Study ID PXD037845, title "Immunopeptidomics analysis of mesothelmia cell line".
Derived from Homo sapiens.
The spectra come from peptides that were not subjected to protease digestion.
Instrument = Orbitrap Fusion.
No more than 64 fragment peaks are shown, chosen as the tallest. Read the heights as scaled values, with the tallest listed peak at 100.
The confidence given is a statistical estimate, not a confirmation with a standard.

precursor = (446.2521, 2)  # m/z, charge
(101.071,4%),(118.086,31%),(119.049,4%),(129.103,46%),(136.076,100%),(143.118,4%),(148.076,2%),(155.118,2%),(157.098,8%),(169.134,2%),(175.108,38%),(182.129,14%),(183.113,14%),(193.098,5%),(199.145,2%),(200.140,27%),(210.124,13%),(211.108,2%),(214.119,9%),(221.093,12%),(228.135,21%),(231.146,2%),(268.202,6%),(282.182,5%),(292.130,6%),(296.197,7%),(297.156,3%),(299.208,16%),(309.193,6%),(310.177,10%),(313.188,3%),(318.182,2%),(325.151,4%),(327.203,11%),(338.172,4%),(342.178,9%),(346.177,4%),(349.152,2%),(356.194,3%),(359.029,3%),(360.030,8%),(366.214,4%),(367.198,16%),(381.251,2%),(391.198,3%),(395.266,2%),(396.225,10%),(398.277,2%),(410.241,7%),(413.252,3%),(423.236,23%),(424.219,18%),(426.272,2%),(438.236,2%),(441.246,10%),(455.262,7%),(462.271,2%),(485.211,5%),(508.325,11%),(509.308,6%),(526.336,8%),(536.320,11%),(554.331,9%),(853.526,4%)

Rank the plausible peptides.
QVVGGIYGV
Probability: 0.99

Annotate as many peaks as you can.
y1 = 118.086; y2 = 175.108; y3 = 338.172; b2 = 228.135; b3 = 327.203; b5 = 441.246; b6 = 554.331; y2-H2O = 157.098; b2-H2O = 210.124; b2-NH3 = 211.108; b3-H2O = 309.193; b3-NH3 = 310.177; b4-H2O = 366.214; b4-NH3 = 367.198; b5-H2O = 423.236; b5-NH3 = 424.219; b6-H2O = 536.320; a1 = 101.071; a2 = 200.140; a3 = 299.208; a5 = 413.252; a6 = 526.336; internal YG-CO = 193.098; internal VV = 199.145; internal VGG = 214.119; internal YG = 221.093; internal VVGG = 313.188; internal GGIY = 391.198; Y immonium = 136.076

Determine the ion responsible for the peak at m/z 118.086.
m/z 118.086 is identified as y1, representing the last residue (V), charge 1+.

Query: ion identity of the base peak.
m/z 136.076 is labelled Y immonium, which refers to the immonium ion of tyrosine.

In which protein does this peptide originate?
Elongation factor 2 (EEF2, P13639), residues 754 to 762.

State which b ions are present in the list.
b2, b3, b5 and b6.